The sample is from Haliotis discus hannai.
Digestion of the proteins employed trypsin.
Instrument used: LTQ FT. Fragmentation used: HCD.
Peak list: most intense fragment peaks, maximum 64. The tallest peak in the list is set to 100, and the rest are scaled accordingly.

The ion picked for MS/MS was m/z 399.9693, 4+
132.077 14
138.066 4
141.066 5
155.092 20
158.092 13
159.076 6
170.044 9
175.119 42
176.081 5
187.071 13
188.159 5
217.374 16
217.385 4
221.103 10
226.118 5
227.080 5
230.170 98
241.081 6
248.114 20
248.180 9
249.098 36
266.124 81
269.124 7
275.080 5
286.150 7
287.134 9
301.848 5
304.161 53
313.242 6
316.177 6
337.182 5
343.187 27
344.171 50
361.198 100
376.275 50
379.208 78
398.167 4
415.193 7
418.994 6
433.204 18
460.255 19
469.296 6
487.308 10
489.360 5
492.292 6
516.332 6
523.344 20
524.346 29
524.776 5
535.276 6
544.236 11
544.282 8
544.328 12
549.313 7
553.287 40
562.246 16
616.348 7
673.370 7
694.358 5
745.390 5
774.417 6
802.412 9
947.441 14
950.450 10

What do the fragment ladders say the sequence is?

The precursor at m/z 399.9693 with charge 4+ has a neutral mass of 1595.848 Da.

From the C-terminus, the y series, with water plus one proton (19.018) as its origin:
y1 175.119: +156.101 = R
y2 304.161: +129.042 = E
y3 433.204: +129.043 = E
y4 562.246: +129.042 = E
From the final y ion to the whole peptide (MH+): 1034.61 = unidentified residues

Reading from the N-terminal end, the b series starts at a proton (1.007):
b2 266.124: +265.117 = possibly H + Q
b3 379.208: +113.084 = L/I
b4 492.292: +113.084 = L/I
b5 549.313: +57.021 = G

Between the cleavages of b 549.313 and y 562.246, by the precursor mass: 486.30 = possibly E + K(+229.16)

Putting the steps together: {265.117}LLG{486.30}EEER. This is not a full sequence. Leu and Ile weigh the same, so both are written L.

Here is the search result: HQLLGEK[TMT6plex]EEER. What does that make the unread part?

HQ accounts for the 265.117 gap (calc. 265.117).
EK[TMT6plex] accounts for the 486.30 gap (calc. 486.300).
Peptide mass: 1595.847 Da (calculated).

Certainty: 99%
Peak annotations: y1 175.119, y2 304.161, y3 433.204, y4 562.246, y5^2 460.255, y6^2 524.776, y7^2 553.287, b2 266.124, b3 379.208, b4 492.292, b5 549.313, y1-17 158.092, y2-18 286.150, y2-17 287.134, y3-18 415.193, y4-18 544.236, y7-18^2 544.282, b2-18 248.114, b2-17 249.098, b3-18 361.198, int(GE-28) 159.076, int(GE) 187.071, int(EK[TMT6plex]-18) 469.296, int(EK[TMT6plex]) 487.308, int(GEK[TMT6plex]) 544.328, int(EK[TMT6plex]E) 616.348, int(GEK[TMT6plex]E) 673.370, int(EK[TMT6plex]EE) 745.390, intact tag 230.170